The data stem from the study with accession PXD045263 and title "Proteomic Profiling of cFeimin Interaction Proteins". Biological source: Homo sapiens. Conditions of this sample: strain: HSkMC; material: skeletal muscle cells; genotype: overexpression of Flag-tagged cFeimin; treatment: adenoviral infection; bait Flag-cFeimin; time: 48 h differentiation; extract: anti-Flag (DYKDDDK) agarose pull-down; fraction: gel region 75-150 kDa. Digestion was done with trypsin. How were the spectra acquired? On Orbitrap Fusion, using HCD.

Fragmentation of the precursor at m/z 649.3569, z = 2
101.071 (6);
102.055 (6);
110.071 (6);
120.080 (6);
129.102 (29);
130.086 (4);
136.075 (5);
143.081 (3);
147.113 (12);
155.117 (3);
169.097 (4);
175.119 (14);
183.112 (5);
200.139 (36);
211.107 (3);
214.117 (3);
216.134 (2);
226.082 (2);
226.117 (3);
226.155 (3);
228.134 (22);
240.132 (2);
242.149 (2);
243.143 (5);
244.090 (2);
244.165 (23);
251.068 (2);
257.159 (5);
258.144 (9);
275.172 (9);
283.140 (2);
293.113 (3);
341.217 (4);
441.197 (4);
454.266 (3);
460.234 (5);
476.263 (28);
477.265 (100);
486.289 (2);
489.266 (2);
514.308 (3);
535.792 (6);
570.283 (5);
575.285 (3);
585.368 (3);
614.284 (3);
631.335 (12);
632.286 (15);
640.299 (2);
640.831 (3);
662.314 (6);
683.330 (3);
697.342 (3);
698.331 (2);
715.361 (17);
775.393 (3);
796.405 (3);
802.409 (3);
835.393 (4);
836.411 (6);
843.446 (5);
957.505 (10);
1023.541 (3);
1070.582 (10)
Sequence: NILNKPEVN(+0.98)QK, probability 0.98
Formula: C56H96N16O19
Error: -3.5 ppm
Backbone bonds with an ion: 7 of 10
Protein match: Kinesin-like protein KIF11 (KIF11, P52732)
Species: Homo sapiens
Measured neutral mass: 1296.699 Da
Stretches of unproven order: N1-I2, P6-E7, V8-N9
Fragment ions: 101.071 (Imm-Q) | 102.055 (Imm-E) | 129.102 (y1-H2O) | 130.086 (y1-NH3) | 147.113 (y1) | 200.139 (a2) | 211.107 (b2-NH3) | 228.134 (b2) | 257.159 (y2-H2O) | 258.144 (y2-NH3) | 275.172 (y2) | 341.217 (b3) | 441.197 (PEVN(+0.98) internal) | 454.266 (KPEV internal) | 489.266 (y4) | 535.792 (y9²⁺) | 697.342 (y6-H2O) | 698.331 (y6-NH3) | 715.361 (y6) | 843.446 (y7) | 957.505 (y8) | 1023.541 (b9) | 1070.582 (y9)